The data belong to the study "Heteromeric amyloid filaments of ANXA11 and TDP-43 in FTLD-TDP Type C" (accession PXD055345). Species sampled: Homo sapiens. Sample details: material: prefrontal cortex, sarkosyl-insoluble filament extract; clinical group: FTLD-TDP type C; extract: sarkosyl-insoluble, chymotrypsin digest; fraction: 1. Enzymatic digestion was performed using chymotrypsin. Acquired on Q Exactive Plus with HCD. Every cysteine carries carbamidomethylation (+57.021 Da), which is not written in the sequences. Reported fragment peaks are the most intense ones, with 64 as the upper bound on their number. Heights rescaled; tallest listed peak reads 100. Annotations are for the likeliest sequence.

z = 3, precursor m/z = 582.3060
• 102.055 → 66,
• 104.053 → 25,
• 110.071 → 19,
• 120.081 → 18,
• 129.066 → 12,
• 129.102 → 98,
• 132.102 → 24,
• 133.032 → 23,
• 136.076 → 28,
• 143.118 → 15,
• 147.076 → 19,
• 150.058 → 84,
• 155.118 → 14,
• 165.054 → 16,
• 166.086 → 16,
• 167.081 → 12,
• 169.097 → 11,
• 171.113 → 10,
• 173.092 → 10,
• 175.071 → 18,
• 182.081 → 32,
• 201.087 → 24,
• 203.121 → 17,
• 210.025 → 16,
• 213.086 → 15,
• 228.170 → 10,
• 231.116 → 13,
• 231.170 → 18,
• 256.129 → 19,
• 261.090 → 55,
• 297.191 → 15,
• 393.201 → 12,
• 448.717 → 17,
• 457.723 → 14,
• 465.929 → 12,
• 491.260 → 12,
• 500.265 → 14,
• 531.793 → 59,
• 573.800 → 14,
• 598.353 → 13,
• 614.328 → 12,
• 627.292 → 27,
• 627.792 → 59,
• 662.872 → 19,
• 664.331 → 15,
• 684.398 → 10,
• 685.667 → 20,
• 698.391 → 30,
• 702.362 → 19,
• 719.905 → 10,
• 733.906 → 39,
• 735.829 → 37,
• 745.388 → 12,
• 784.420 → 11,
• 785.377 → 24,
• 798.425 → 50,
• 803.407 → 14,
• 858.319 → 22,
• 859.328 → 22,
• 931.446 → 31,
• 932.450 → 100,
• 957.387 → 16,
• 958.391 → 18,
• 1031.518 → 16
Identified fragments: y1 (150.058); b8 (798.425); b12^2 (598.353); b13^2 (662.872); b14^2 (698.391); b15^2 (733.906); y2-H2O (261.090); b2-NH3 (169.097); immonium E (102.055); immonium M (104.053)
ID: GKRGVNADKVGIEAAEM
Certainty: probable, 90%
Other candidates: -
Modifications: none
Elemental formula: C72H125N23O25S
Intensity explained: 25%
Bonds covered: 6 of 16
Peptide ends: one end was not made by the enzyme